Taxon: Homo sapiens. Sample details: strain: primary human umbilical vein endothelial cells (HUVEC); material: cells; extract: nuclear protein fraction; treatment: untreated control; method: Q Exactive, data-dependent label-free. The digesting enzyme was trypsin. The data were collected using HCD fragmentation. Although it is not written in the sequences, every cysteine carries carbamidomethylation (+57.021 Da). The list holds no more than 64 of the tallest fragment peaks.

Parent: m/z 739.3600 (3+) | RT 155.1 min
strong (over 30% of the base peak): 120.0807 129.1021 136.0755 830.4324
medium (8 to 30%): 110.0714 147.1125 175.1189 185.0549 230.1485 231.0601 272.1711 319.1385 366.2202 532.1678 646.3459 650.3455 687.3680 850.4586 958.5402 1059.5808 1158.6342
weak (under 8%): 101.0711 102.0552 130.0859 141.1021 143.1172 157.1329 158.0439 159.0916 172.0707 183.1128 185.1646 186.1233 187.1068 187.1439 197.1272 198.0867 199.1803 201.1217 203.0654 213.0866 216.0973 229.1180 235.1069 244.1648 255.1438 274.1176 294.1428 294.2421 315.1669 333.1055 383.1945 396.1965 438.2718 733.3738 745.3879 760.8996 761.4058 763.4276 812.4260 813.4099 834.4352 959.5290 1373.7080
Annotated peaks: 120.0807 -> Imm-F; 830.4324 -> y(8); 1059.5808 -> y(10); 272.1711 -> y(2); 175.1189 -> y(1); 231.0601 -> b(2); 958.5402 -> y(9); 230.1485 -> TK internal; 687.3680 -> y(14)++; 319.1385 -> FGN internal; 646.3459 -> y(6); 532.1678 -> b(5)-NH3; 1158.6342 -> y(11); 650.3455 -> y(13)-NH3++; 201.1217 -> VT internal; 761.4058 -> y(15)++ 13C; 733.3738 -> y(7); 183.1128 -> VT-H2O internal; 172.0707 -> GN internal; 1373.7080 -> y(14); 760.8996 -> y(15)++; 198.0867 -> GSA-H2O internal; 216.0973 -> GSA internal; 812.4260 -> y(8)-H2O; 187.1068 -> SV internal; 255.1438 -> y(2)-NH3; 315.1669 -> y(6)-NH3++; 813.4099 -> y(8)-NH3; 203.0654 -> a(2); 834.4352 -> y(16)++
Leading candidate: N(deam)DFGNFFGSAVTKPSSSVTPR
Est. probability: 0.95
Chemical formula: C98H146N26O33 | Calculated monoisotopic mass: 2215.0546 Da | Share of listed intensity explained: 63% | Cleavages seen: 12 of 20 | Protein match: Zinc finger CCCH domain-containing protein 7A (ZC3H7A, Q8IWR0) | Location: 413-433 | Neutral mass: 2215.058 Da | Stretches of unproven order: N1-D2, F3-N5, G8-A10, S16-T19